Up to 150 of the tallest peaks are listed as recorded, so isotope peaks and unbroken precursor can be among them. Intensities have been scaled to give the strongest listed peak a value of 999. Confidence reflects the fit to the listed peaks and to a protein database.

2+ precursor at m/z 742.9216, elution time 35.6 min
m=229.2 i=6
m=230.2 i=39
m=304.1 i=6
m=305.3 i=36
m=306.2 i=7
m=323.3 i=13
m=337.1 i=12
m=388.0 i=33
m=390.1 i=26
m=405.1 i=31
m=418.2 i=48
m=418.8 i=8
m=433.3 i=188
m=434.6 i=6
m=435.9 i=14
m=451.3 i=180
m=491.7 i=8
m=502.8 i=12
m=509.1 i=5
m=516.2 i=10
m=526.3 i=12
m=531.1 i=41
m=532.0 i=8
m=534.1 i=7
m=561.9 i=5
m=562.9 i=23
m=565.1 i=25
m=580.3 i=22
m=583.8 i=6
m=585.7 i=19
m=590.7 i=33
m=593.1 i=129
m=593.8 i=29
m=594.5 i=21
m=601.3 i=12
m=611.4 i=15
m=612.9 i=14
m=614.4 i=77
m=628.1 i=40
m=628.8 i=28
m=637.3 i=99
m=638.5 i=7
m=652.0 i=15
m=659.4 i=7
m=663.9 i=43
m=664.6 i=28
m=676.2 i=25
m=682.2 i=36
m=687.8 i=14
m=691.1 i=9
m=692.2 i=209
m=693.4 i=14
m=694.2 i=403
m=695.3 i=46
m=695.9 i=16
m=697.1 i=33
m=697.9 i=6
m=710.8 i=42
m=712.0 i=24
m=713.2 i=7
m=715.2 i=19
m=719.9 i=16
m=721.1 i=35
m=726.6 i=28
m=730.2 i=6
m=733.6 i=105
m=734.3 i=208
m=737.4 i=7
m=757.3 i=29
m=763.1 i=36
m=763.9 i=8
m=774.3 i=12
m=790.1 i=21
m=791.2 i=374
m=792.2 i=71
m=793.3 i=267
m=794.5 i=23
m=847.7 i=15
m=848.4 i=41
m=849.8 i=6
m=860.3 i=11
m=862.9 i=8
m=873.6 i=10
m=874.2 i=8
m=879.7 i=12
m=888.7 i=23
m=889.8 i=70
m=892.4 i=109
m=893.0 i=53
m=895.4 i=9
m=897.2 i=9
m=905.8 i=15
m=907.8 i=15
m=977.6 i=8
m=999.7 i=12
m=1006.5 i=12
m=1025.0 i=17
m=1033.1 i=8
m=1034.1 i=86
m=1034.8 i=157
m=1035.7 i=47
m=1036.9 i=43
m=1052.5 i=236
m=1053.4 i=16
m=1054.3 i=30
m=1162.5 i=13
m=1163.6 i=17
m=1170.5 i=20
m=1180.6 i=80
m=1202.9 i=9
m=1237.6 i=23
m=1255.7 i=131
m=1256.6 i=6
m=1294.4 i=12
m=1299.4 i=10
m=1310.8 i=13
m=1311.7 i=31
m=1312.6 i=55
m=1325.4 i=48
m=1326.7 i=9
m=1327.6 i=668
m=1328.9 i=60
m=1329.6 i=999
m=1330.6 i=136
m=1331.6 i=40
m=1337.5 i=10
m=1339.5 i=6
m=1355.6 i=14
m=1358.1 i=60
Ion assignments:
y1: 451.3
y2: 580.3
y3: 637.3
y4: 694.2
y5: 793.3
y6: 892.4
y7: 1052.5
b2: 593.1
b3: 692.2
b4: 791.2
b5: 848.4
y4-18: 676.2
a1: 405.1
a2: 565.1
b1 or y1-18: 433.3
prec-18^2: 733.6
b3 M+1: 693.4
y4 M+1: 695.3
b4 M+1: 792.2
y5 M+1: 794.5
y7 M+1: 1053.4
Peptide call: (+304.21)-QC(+57.02)VVGGEK(+304.21), probability 99%
Mods: a TMTpro tag on the N-terminus, carbamidomethylation on C2 and a TMTpro tag on K8
Formula: C51[13C]14H111N13[15N]4O19S
Calculated monoisotopic mass: 1483.8314 Da
Bond coverage: 7 of 7
Protein: Myosin-binding protein C, cardiac-type (MYBPC3, Q14896)
Position in protein: 435-442
Neutral mass: 1483.829 Da
Termini: one end was not made by the enzyme
Order taken from the database: none

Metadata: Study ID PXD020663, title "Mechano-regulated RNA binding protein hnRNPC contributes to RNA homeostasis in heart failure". In terms of species, the sample is from Homo sapiens. Enzyme used for proteolysis: trypsin. Fragment spectra were generated by CID and measured on Orbitrap Fusion Lumos. Fragments were measured at unit resolution, so match them within 0.5 m/z.